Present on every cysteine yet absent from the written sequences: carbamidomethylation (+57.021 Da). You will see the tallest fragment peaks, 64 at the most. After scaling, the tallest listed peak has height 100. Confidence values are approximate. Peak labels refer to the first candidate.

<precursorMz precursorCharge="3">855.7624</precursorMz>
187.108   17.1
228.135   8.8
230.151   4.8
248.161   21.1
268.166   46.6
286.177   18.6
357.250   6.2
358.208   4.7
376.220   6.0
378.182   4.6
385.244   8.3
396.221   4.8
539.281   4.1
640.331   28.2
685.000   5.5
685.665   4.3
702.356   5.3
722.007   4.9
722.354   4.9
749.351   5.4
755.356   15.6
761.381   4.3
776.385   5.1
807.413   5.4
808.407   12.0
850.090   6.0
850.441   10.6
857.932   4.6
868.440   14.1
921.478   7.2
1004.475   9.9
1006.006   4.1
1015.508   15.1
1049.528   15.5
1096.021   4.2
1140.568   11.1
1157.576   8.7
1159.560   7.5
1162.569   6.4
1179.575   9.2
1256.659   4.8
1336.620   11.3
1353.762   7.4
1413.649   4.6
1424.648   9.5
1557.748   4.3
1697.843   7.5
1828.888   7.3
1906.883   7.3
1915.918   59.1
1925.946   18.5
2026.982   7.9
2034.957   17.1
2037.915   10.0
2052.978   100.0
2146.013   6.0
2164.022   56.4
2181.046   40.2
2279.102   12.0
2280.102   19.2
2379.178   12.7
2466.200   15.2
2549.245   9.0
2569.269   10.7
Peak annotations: 248.161: y2+ | 376.220: y3+ | 539.281: y4+ | 640.331: y5+ | 755.356: y6+ | 378.182: y6++ | 868.440: y7+ | 1015.508: y8+ | 1162.569: y9+ | 1557.748: y13+ | 1828.888: y15+ | 1915.918: y16+ | 2052.978: y17+ | 2181.046: y18+ | 2280.102: y19+ | 1140.568: y19++ | 2379.178: y20+ | 2466.200: y21+ | 187.108: b2+ | 286.177: b3+ | 385.244: b4+ | 702.356: b13++ | 1697.843: b15+ | 1925.946: b17+ | 2026.982: b18+ | 1159.560: b20++ | 230.151: y2-H2O+ | 358.208: y3-H2O+ | 850.441: y7-H2O+ | 2034.957: y17-H2O+ | 2164.022: y18-NH3+ | 268.166: b3-H2O+ | 357.250: a4+ | 850.090: prec-NH3+++ | 228.135: int VQ
Assignment: VSVVQHSDRPSPNFFLDTYQTK
Confidence: 99%
PTMs: none | Formula: C115H173N31O36 | Calculated monoisotopic mass: 2564.2660 Da | Intensity explained: 75% | Cleavages seen: 16 of 21 | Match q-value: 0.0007 | Observed mass: 2564.265 Da

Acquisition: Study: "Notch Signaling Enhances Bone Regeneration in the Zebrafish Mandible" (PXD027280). This sample is of Danio rerio origin. Sample details: material: regenerating mandible tissue. The protease here was trypsin. What were the spectra measured on? Q Exactive HF. Fragment peaks have been charge-reduced to 1+ wherever their charge could be determined.